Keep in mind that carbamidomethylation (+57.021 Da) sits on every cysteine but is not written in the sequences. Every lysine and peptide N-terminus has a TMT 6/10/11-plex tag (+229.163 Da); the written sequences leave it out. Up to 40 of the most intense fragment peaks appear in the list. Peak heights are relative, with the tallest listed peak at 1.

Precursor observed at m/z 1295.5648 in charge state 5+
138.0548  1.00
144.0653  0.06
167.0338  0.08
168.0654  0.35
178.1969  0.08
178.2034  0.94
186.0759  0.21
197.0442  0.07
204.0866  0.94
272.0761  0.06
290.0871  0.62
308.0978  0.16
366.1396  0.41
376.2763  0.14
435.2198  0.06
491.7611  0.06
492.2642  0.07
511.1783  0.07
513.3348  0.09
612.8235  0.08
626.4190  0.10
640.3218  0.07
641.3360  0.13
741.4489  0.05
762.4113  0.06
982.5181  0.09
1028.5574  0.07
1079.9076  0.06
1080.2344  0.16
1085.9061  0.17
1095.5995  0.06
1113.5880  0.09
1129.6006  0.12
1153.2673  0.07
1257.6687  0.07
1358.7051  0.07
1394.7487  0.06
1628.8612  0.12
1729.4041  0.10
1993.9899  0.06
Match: unknown
Precursor neutral mass: 6472.788 Da

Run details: Sample origin: Mus musculus. Recorded for this sample: run type: fraction series; material: liver; genotype: Hlcs floxed; time: 24 h fasted; tmt mix: eGFP-injected control and iCre-injected Hlcs liver knockout; fraction: 14. The enzyme used for digestion was trypsin. Spectra from Orbitrap Fusion Lumos, fragmentation method HCD.